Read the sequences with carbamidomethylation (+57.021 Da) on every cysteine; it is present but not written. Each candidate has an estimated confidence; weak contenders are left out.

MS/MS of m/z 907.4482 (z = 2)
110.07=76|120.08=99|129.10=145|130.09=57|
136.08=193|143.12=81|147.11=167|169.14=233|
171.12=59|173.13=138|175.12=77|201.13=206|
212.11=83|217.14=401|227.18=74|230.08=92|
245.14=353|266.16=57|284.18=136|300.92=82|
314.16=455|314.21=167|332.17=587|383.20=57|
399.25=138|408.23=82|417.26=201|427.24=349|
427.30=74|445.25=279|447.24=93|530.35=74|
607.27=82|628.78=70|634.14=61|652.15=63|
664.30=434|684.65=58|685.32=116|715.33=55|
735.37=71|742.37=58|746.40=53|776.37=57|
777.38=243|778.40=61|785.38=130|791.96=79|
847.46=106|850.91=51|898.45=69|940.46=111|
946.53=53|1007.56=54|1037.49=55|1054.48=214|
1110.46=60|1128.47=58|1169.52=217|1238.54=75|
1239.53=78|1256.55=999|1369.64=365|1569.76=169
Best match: LMSLISDNYIGCYHK (0.99)
Calculated mass: 1812.8539 Da | Precursor error: +15.4 ppm | Share of listed intensity explained: 78% | Bonds covered: 13 of 14 | From protein: Deoxyguanosinetriphosphate triphosphohydrolase (RAK27_15375, A0AAW9K611) | Protein positions: 410-424 | Precursor neutral mass: 1812.882 Da | Stretches of unproven order: N8-Y9
Annotated peaks: 110.07 is immonium H; 129.10 is y1-H2O; 130.09 is y1-NH3; 136.08 is immonium Y; 143.12 is int(IG-CO); 147.11 is y1; 171.12 is int(IG); 173.13 is int(SL-CO); 201.13 is int(SL); 217.14 is a2; 227.18 is int(LI); 230.08 is int(DN); 245.14 is b2; 266.16 is y2-H2O; 284.18 is y2; 314.16 is b3-H2O; 314.21 is int(SLI); 332.17 is b3; 417.26 is a4; 427.24 is b4-H2O; 445.25 is b4; 447.24 is y3; 607.27 is y4; 628.78 is y10++; 664.30 is y5; 685.32 is y11++; 776.37 is y13-H2O++; 777.38 is y6; 785.38 is y13++; 850.91 is y14++; 1054.48 is y8; 1169.52 is y9; 1238.54 is y10-H2O; 1239.53 is y10-NH3; 1256.55 is y10; 1369.64 is y11; 1569.76 is y13

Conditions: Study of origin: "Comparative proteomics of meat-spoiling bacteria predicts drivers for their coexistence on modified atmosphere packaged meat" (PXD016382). Peptides were produced with trypsin as the protease. The instrument in this experiment was Q Exactive HF-X; ions were fragmented by HCD.